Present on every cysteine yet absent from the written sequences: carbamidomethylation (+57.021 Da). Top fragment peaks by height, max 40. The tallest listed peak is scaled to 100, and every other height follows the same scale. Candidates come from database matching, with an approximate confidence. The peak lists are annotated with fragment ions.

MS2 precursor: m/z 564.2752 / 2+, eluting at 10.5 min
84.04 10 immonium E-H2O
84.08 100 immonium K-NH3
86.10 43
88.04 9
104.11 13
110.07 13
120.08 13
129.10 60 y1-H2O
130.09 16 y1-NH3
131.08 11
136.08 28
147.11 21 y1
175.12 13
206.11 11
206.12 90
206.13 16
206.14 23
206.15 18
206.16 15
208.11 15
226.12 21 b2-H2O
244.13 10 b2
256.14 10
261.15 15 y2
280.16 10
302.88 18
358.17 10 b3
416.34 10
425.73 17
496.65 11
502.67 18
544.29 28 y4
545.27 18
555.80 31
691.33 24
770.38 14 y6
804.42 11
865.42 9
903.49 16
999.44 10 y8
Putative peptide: KN[Deamidated]NPEPWNK (tentative, 55%) / KNN[Deamidated]PEPWNK (tentative, 40%)
Positional isomers that this scan does not fully resolve.
Taxon: Mus musculus | Measured neutral mass: 1126.536 Da

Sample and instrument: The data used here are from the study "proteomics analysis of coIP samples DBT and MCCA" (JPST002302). The sample comes from Mus musculus. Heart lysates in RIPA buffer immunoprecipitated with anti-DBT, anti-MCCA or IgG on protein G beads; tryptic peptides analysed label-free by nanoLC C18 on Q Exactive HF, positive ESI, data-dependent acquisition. The sample: treatment: anti-DBT antibody pull-down. The digestion used trypsin. Fragmented by HCD.